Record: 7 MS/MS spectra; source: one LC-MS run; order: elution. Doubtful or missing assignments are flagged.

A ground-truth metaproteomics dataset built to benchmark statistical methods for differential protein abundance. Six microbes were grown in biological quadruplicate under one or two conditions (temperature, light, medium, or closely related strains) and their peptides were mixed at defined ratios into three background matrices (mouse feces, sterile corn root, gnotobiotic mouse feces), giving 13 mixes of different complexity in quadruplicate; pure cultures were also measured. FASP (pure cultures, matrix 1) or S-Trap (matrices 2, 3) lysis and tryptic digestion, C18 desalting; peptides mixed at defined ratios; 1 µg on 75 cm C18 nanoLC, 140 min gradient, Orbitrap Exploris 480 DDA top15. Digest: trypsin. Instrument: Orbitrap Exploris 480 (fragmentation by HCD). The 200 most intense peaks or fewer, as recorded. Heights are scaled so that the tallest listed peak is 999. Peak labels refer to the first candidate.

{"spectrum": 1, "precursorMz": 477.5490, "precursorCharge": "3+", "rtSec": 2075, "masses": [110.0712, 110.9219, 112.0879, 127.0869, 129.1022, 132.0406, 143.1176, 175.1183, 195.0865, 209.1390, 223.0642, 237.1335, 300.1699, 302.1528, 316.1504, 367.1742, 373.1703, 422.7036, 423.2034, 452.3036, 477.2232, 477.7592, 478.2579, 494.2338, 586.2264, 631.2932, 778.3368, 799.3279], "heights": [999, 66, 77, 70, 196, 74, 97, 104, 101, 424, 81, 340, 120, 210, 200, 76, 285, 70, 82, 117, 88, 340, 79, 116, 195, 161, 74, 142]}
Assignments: -
Top hit: unknown

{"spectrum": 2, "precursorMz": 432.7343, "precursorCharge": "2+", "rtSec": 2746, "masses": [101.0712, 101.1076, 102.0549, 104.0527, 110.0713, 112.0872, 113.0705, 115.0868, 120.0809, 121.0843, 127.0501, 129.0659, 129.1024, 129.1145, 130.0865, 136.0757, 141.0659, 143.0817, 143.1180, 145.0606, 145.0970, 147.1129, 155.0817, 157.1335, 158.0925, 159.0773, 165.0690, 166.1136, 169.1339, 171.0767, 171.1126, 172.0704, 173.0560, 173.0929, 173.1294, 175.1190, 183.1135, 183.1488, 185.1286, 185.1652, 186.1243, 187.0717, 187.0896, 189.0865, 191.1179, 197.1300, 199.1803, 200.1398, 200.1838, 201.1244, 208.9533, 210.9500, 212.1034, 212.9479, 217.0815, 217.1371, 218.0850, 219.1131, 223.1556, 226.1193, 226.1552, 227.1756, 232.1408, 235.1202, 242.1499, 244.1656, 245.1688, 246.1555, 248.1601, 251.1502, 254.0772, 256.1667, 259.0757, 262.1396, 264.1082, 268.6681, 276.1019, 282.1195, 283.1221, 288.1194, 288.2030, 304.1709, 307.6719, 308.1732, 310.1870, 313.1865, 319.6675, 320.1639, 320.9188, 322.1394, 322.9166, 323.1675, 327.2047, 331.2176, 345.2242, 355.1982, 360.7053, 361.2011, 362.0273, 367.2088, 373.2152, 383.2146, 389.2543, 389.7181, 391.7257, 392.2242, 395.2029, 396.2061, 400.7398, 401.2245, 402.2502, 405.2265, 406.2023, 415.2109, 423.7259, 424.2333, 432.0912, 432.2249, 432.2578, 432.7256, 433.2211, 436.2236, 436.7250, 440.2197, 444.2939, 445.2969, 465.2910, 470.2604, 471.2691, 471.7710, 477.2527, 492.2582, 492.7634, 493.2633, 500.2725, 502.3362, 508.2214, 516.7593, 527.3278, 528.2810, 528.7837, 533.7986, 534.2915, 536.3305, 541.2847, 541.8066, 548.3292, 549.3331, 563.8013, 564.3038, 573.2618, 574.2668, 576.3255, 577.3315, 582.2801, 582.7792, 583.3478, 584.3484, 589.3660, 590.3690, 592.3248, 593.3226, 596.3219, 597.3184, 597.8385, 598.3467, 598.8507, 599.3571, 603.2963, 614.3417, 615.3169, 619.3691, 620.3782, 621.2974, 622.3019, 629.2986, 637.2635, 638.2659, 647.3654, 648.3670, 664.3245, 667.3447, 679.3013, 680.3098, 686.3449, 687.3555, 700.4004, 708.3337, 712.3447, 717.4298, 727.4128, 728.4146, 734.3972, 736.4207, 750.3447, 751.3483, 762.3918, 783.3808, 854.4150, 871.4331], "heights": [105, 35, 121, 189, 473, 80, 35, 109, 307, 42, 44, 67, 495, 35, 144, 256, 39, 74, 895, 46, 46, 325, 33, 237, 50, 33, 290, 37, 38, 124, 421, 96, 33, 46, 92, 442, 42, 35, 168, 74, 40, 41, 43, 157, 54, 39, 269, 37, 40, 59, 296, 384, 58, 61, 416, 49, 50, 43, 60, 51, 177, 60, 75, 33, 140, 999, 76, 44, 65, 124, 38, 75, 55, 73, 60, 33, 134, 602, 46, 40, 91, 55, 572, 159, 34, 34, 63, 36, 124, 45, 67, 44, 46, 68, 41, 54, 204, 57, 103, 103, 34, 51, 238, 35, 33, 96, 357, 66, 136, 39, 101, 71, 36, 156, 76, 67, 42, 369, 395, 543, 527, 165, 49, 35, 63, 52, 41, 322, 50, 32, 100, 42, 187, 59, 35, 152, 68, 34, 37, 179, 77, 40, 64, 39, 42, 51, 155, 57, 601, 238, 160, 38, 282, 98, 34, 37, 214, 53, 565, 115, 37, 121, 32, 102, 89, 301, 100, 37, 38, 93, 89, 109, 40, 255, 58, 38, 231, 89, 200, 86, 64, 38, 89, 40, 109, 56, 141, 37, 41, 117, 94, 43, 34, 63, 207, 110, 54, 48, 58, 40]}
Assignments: 101.0712 -> Imm-Q | 104.0527 -> Imm-M | 112.0872 -> Imm-R-NH3 | 129.1145 -> Imm-R | 158.0925 -> y1-NH3 | 175.1190 -> y1 | 212.1034 -> b2-CH4SO | 259.0757 -> b2-NH3 | 276.1019 -> b2 | 288.2030 -> y2 | 389.2543 -> y3 | 423.7259 -> precursor-H2O++ | 502.3362 -> y4 | 589.3660 -> y5 | 590.3690 -> y5 isotope | 700.4004 -> y6-NH3 | 717.4298 -> y6
Top hit: M[+15.9949]QSITIR
Reliability: good
Order taken from the database: none

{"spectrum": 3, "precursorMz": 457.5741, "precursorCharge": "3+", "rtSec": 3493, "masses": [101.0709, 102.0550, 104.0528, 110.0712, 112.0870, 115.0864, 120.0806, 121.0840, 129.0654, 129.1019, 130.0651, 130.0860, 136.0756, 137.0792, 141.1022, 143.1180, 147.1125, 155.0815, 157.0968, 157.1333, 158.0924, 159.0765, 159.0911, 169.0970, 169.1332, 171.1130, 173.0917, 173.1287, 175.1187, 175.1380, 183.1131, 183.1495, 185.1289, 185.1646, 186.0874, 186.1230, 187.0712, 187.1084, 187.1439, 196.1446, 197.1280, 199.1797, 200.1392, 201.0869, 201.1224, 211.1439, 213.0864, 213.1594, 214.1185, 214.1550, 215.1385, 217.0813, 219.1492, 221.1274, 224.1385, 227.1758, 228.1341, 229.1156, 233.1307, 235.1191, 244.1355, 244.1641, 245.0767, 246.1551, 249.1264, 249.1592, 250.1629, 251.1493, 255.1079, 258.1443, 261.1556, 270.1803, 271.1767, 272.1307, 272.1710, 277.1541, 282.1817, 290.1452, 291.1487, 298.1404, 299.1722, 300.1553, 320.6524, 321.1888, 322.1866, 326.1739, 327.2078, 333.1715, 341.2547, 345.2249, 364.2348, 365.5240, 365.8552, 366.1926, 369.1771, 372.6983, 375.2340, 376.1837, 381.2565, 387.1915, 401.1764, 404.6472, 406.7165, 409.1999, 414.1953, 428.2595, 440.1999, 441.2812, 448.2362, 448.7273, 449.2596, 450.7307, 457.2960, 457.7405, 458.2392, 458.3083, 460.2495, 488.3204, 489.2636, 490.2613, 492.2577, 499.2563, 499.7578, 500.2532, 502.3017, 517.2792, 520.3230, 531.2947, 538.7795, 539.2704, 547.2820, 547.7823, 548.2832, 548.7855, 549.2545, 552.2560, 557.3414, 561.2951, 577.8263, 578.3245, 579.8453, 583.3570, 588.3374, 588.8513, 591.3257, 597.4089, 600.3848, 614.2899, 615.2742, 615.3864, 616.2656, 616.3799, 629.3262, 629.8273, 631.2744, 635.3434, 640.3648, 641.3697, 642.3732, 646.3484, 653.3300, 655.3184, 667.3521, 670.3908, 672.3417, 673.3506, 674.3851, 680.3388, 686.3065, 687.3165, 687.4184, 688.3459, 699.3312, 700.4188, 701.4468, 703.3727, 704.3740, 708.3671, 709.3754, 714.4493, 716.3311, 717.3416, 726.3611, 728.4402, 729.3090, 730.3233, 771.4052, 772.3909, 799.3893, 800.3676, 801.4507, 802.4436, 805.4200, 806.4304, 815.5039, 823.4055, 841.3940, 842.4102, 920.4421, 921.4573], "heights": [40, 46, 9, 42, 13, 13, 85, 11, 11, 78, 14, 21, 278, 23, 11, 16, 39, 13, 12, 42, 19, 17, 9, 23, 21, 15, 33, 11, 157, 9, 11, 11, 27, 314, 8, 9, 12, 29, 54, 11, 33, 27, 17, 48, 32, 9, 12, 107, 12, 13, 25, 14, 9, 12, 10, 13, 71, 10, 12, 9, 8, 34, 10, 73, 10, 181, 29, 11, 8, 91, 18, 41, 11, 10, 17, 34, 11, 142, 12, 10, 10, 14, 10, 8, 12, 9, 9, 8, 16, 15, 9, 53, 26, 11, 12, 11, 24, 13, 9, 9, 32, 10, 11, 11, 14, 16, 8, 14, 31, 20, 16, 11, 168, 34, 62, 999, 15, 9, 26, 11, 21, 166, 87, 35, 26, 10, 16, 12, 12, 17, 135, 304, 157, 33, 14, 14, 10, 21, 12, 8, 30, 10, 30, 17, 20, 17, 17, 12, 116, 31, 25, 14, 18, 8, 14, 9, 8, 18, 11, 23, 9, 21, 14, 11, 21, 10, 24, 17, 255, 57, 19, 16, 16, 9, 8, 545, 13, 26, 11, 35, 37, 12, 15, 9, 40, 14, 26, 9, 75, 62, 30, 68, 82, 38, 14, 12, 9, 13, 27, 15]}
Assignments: 102.0550 -> Imm-E | 112.0870 -> Imm-R-NH3 | 136.0756 -> Imm-Y | 137.0792 -> Imm-Y isotope | 158.0924 -> y1-NH3 | 175.1187 -> y1 | 249.1592 -> a2 | 250.1629 -> a2 isotope | 277.1541 -> b2 | 290.1452 -> y2 | 291.1487 -> y2 isotope | 333.1715 -> y8+++ | 365.5240 -> y9+++ | 365.8552 -> y9+++ isotope | 366.1926 -> y9+++ 2nd isotope | 450.7307 -> y7++ | 499.2563 -> y8++ | 499.7578 -> y8++ isotope | 538.7795 -> y9-H2O++ | 539.2704 -> y9-NH3++ | 547.7823 -> y9++ | 548.2832 -> y9++ isotope | 548.7855 -> y9++ 2nd isotope | 708.3671 -> internal PLRPED | 709.3754 -> internal PLRPED isotope
Top hit: LYPPLRPEDDR
Reliability: fair

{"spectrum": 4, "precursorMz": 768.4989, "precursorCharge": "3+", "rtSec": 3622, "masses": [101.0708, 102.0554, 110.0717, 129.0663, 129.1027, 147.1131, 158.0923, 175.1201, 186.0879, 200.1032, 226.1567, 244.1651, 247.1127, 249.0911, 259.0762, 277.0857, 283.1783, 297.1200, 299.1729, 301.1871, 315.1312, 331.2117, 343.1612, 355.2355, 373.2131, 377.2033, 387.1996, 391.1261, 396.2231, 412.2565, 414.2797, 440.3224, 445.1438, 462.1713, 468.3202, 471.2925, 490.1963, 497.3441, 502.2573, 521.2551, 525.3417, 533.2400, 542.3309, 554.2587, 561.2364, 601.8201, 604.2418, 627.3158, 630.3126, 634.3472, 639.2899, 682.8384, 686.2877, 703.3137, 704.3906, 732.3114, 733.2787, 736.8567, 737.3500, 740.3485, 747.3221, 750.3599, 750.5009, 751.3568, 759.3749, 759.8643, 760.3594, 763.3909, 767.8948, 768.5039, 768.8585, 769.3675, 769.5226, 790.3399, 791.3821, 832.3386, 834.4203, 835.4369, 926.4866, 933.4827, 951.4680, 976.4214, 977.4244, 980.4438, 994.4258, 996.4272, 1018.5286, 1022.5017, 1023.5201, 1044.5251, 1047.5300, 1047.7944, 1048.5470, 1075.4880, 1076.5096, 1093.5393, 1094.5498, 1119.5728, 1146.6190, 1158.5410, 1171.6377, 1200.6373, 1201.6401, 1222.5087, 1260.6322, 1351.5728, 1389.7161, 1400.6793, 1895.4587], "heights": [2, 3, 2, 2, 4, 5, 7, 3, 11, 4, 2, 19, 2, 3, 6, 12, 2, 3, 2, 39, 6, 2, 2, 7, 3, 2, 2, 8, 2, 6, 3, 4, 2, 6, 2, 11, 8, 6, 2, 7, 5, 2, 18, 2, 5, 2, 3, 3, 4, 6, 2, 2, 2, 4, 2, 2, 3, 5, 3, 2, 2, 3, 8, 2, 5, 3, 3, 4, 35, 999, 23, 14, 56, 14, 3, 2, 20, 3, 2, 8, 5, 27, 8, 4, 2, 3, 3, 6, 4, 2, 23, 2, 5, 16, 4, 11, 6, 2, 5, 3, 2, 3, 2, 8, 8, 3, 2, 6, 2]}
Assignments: -
Top hit: not identified
Some peaks fit a peptide that may have been co-isolated: NAEM[+15.9949]VWC[+57.0215]QEEPK, 2+, precursor 768.83. Ions: 147.1131 -> y1 | 186.0879 -> b2 | 244.1651 -> y2 | 315.1312 -> b3 | 561.2364 -> b5 | 630.3126 -> y5 | 790.3399 -> y6 | 976.4214 -> y7 | 1075.4880 -> y8 | 1351.5728 -> y10

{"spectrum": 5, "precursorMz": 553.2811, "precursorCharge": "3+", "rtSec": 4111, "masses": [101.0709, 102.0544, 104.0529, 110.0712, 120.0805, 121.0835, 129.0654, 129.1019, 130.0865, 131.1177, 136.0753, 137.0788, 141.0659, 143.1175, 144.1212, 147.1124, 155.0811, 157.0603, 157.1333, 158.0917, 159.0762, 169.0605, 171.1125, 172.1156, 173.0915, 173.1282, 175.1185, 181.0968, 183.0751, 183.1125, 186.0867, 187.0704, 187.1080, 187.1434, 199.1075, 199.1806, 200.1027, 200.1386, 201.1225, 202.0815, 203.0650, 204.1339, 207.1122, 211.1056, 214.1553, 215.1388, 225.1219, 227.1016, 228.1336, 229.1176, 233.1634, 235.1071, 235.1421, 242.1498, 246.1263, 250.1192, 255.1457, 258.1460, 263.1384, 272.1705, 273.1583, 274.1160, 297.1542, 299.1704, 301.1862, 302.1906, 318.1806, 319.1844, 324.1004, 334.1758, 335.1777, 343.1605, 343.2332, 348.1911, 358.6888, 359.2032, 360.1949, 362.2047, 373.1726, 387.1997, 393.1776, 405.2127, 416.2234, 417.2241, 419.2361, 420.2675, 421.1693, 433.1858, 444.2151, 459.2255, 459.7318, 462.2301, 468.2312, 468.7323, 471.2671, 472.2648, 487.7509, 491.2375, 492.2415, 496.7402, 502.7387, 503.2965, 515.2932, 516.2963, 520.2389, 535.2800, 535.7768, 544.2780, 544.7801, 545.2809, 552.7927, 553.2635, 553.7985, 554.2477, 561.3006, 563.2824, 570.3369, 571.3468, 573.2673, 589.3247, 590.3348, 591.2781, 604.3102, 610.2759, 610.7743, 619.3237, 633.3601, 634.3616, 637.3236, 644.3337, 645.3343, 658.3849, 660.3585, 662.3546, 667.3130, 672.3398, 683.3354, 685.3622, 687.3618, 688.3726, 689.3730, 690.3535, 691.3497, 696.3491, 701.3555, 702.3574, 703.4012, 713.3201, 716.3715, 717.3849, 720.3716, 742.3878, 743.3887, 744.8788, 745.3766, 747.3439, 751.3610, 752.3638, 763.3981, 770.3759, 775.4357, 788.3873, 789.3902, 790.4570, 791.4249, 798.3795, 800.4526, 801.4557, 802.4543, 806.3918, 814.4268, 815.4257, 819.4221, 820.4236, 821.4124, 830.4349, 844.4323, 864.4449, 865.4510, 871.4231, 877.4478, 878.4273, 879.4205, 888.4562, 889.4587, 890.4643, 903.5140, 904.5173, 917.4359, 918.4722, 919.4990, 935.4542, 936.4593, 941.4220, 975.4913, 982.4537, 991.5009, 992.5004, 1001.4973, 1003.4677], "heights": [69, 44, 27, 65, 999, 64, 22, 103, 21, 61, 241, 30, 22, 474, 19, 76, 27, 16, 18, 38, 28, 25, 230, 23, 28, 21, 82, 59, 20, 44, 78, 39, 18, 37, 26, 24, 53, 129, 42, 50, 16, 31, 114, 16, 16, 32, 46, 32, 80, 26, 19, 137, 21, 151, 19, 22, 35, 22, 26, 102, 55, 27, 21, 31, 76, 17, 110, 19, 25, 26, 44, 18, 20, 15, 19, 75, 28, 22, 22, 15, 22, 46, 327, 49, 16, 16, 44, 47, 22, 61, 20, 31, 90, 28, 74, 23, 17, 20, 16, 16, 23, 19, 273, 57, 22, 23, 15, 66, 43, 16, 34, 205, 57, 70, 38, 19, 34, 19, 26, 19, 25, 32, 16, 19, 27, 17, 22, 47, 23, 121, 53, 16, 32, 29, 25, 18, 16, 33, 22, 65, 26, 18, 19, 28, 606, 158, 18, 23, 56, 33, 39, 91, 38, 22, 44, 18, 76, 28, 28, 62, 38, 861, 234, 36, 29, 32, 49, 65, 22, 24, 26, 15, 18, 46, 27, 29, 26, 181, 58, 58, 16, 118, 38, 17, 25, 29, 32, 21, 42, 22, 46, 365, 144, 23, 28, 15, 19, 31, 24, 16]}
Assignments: -
Top hit: not identified
Some peaks fit a peptide that may have been co-isolated: GLFSGEVGSPR, 2+, precursor 553.29. Ions: 171.1125 -> b2 | 175.1185 -> y1 | 272.1705 -> y2 | 318.1806 -> b3 | 359.2032 -> y3 | 405.2127 -> b4 | 416.2234 -> y4 | 515.2932 -> y5 | 591.2781 -> b6 | 644.3337 -> y6 | 701.3555 -> y7 | 788.3873 -> y8 | 935.4542 -> y9

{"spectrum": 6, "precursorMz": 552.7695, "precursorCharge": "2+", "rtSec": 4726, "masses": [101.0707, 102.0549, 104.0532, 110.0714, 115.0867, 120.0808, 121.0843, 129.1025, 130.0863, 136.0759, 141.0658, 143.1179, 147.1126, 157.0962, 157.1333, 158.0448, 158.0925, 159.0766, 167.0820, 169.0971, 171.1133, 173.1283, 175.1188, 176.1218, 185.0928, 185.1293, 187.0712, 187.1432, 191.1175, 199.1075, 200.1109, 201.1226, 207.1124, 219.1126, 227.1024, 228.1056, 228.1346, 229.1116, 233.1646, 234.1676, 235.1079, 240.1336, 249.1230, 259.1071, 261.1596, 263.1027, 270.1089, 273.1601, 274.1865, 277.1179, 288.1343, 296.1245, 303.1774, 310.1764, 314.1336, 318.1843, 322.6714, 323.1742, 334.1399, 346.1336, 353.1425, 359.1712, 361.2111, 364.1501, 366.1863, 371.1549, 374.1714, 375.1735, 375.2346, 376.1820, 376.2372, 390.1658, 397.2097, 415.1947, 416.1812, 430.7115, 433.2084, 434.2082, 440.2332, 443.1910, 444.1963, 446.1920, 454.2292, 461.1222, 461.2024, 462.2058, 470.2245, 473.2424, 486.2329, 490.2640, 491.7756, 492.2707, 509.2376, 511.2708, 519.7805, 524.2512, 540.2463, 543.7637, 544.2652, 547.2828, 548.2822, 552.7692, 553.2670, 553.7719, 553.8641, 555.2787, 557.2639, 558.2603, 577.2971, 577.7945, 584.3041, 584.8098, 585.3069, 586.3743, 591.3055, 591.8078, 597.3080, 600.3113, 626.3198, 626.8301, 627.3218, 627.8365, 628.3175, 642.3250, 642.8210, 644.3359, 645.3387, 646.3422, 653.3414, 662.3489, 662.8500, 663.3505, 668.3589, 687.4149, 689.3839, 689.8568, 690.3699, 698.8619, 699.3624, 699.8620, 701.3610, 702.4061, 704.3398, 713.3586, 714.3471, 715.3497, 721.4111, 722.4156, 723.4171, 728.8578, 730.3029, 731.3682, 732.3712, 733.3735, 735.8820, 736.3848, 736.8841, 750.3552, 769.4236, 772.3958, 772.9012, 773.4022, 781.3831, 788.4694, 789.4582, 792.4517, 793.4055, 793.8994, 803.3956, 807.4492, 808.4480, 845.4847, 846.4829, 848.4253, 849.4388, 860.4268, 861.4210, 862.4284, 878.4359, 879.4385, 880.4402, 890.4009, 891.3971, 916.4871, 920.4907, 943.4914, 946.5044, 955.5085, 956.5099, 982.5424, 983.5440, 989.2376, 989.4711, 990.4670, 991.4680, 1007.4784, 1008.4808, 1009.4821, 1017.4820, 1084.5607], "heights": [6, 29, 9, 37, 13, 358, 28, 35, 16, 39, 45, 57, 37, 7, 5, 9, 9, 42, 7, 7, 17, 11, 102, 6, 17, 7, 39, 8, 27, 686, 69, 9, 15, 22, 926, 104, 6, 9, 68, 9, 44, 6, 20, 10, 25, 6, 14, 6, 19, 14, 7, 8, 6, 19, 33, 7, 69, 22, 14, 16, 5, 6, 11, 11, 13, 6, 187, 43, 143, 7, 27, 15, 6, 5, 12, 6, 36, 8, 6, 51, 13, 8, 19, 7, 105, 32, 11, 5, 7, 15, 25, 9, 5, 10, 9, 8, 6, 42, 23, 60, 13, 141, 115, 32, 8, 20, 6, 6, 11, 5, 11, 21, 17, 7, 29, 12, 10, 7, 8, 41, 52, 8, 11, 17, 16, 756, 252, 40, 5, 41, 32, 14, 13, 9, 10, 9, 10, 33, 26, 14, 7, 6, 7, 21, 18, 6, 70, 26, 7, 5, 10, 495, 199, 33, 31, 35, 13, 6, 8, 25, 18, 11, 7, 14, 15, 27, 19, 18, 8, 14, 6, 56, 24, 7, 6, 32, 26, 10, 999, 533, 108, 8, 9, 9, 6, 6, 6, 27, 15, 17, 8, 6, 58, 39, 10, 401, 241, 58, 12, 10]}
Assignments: -
Top hit: not identified
Some peaks fit a peptide that may have been co-isolated: ADFAVDRDVLTGSYK, 3+, precursor 552.95. Ions: 147.1126 -> y1 | 187.0712 -> b2 | 310.1764 -> y2 | 334.1399 -> b3 | 397.2097 -> y3 | 454.2292 -> y4 | 555.2787 -> y5 | 668.3589 -> y6 | 890.4009 -> b8 | 989.4711 -> b9

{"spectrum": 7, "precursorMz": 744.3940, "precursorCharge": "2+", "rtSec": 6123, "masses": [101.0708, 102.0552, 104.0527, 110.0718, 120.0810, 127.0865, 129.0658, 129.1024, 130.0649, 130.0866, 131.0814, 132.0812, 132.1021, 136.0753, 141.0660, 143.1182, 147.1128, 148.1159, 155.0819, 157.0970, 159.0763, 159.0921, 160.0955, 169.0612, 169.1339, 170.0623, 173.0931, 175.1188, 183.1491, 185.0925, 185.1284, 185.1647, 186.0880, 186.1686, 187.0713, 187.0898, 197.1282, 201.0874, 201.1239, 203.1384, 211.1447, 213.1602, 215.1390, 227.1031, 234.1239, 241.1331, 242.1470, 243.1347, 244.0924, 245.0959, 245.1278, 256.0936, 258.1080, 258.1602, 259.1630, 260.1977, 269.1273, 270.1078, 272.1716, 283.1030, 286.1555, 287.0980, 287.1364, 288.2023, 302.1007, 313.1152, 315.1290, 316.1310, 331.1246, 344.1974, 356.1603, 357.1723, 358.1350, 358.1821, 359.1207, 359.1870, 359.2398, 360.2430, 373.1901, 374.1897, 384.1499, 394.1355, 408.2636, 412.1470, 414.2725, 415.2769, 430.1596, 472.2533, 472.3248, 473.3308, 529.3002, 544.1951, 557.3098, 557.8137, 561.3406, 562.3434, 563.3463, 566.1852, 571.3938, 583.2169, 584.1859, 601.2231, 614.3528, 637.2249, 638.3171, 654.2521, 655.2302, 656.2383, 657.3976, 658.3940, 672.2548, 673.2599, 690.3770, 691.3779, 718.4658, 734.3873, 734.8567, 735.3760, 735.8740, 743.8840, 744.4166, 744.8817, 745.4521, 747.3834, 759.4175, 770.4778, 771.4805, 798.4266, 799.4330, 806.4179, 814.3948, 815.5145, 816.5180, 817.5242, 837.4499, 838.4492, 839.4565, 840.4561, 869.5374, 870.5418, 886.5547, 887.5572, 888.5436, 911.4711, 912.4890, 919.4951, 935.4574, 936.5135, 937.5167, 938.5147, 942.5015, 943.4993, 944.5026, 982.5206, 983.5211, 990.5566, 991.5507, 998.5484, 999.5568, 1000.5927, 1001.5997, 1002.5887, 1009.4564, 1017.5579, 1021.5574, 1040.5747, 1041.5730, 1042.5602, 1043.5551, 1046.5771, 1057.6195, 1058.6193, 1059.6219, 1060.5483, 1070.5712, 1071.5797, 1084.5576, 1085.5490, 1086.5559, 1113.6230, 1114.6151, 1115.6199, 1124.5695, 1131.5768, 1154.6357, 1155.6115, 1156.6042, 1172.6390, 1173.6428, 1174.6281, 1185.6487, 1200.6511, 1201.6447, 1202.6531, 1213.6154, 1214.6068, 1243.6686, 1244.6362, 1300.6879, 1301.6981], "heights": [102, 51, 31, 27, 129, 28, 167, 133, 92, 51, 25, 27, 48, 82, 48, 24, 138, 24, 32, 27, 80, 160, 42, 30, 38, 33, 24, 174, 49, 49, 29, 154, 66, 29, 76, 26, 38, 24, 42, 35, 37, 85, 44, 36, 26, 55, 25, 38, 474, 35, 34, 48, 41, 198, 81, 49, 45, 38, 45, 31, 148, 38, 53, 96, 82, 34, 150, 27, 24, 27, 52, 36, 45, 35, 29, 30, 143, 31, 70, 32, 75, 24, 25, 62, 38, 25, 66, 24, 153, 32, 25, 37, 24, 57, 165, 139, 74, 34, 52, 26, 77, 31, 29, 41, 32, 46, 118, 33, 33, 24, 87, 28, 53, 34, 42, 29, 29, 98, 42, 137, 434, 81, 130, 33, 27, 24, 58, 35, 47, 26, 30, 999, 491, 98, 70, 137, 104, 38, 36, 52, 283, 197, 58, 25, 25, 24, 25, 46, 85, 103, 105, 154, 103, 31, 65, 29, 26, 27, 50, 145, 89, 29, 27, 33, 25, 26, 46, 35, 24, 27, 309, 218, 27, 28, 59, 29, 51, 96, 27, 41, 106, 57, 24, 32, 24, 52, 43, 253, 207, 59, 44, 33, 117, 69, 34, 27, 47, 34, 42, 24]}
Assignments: -
Top hit: unidentified
Some peaks fit a peptide that may have been co-isolated: GTDGAM[+15.9949]VFEPGFLK, 2+, precursor 742.86. Ions: 147.1128 -> y1 | 159.0763 -> b2 | 260.1977 -> y2 | 331.1246 -> b4 | 561.3406 -> y5 | 690.3770 -> y6 | 837.4499 -> y7 | 936.5135 -> y8